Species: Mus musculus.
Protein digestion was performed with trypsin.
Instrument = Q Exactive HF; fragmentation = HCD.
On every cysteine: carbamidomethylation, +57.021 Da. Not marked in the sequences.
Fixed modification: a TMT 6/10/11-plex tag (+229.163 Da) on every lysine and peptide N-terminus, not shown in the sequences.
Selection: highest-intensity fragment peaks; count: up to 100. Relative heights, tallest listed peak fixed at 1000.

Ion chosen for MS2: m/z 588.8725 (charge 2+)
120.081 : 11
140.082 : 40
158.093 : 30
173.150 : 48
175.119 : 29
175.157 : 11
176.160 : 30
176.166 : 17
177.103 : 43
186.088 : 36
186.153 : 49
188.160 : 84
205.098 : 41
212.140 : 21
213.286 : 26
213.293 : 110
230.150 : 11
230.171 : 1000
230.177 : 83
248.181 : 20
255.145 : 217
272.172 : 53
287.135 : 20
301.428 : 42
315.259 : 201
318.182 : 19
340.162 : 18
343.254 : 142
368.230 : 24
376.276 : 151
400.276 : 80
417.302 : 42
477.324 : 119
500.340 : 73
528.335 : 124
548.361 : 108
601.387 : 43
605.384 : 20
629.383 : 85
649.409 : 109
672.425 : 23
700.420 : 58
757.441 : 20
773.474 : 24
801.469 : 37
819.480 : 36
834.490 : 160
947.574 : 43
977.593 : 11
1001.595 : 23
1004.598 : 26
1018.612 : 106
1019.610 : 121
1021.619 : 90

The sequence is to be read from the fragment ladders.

The 2+ precursor ion, m/z 588.8725, has neutral mass 1175.730 Da.

y ladder (C-terminus first), start = water + proton (19.018):
y1 376.276: +357.258 = K(+229.16)
y2 477.324: +101.048 = T
y3 548.361: +71.037 = A
y4 649.409: +101.048 = T
y6 834.490: +185.081 = possibly A + N, or G + Q (order not shown)
Final y -> MH+: 342.25 = L/I with the terminal +229.16

Take a proton (1.007) as the start and read the b series from the N-terminus:
b1 343.254: +342.247 = L/I with the terminal +229.16
b2 400.276: +57.022 = G
b3 528.335: +128.059 = Q
b4 629.383: +101.048 = T
b5 700.420: +71.037 = A
b6 801.469: +101.049 = T
Going from the last b ion to the whole peptide (MH+ minus water): 357.26 = K(+229.16)

IGQTATK, calculated mass 1175.728 Da, is the peptide that was matched. Note that the steps do not separate L from I.

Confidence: 0.99
What each peak is:
- 230.171: intact tag
- 315.259: a1
- 834.490: y6
- 376.276: y1
- 343.254: b1
- 528.335: b3
- 477.324: y2
- 649.409: y4
- 548.361: y3
- 629.383: b4
- 400.276: b2
- 500.340: a3
- 700.420: b5
- 601.387: a4
- 801.469: b6
- 773.474: a6
- 672.425: a5
- 287.135: internal GQT